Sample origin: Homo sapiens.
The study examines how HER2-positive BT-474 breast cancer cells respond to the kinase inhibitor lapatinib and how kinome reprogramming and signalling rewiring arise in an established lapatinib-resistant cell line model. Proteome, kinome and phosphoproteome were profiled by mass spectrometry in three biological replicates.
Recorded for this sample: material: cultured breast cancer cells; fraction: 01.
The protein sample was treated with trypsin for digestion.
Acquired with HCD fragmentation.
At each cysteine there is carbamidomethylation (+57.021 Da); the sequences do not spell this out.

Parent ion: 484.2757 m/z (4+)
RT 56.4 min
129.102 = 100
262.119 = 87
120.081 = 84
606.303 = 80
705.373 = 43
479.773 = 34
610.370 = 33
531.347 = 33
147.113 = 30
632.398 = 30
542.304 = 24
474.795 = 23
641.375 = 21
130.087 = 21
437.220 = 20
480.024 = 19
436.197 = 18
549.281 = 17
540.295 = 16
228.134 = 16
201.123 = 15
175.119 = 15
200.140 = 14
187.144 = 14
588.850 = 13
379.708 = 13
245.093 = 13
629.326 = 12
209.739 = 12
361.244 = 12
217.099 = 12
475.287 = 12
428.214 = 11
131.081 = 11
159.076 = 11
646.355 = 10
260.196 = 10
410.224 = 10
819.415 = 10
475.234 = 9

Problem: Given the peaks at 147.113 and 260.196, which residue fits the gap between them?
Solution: Subtraction gives 113.083, which matches the residue mass of leucine or isoleucine (L/I) (113.084).

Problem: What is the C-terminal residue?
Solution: Lysine (K).

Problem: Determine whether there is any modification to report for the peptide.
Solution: The answer is no.

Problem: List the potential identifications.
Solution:
1. GTKKDLDDISTKTGITLK	99%

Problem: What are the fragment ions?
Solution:
  129.102 y(1)-H2O
  130.087 y(1)-NH3
  131.081 a(2)
  147.113 y(1)
  159.076 b(2)
  260.196 y(2)
  361.244 y(3)
  379.708 b(7)(2+)
  428.214 b(8)-H2O(2+)
  437.220 b(8)(2+)
  474.795 y(9)(2+)
  479.773 precursor-H2O(4+)
  480.024 precursor-NH3(4+)
  531.347 y(5)
  588.850 y(11)(2+)
  632.398 y(6)
  646.355 y(12)(2+)
Another precursor seems to contribute: FNVGLNM[+15.9949]R, charge 2, m/z 483.74; its peaks: y(1) 175.119, b(2) 262.119, y(3) 436.197, y(4) 549.281, y(5) 606.303, y(6) 705.373, y(7) 819.415